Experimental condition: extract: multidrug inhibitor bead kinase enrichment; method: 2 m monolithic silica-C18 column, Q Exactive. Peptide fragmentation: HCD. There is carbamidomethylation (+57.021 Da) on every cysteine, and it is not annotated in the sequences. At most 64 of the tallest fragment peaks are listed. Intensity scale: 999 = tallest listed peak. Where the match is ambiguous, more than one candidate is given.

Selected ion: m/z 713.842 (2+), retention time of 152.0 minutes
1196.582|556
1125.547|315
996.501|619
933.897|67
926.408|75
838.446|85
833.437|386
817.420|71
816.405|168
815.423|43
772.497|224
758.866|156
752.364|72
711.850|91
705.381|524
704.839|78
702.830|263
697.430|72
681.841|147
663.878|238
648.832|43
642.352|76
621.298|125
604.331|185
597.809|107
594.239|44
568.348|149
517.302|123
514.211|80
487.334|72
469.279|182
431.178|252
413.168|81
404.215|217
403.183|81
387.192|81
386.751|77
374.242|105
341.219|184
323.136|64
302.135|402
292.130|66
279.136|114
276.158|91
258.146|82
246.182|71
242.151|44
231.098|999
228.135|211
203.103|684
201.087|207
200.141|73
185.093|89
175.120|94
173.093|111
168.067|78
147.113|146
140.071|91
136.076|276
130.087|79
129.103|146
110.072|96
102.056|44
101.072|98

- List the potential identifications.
  TEAEYQTSIQEK
Certainty: 0.99

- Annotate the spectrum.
  immonium Q 101.072
immonium E 102.056
y(1)-H2O 129.103
y(1)-NH3 130.087
immonium Y 136.076
y(1) 147.113
internal-EA-CO 173.093
internal-EA 201.087
a(2) 203.103
b(2) 231.098
internal-IQ 242.151
y(2)-H2O 258.146
y(2) 276.158
internal-YQ 292.130
b(3) 302.135
y(3)-NH3 387.192
a(4) 403.183
y(3) 404.215
b(4)-H2O 413.168
b(4) 431.178
y(4) 517.302
b(5) 594.239
y(5) 604.331
precursor-H2O^2 704.839
y(6) 705.381
y(7)-H2O 815.423
y(7)-NH3 816.405
y(7) 833.437
y(8) 996.501
y(9) 1125.547
y(10) 1196.582

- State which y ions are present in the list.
  y1, y2, y3, y4, y5, y6, y7, y8, y9 and y10.

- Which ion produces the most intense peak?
  m/z 231.098 is b(2): the first 2 residues (TE), charge 1+.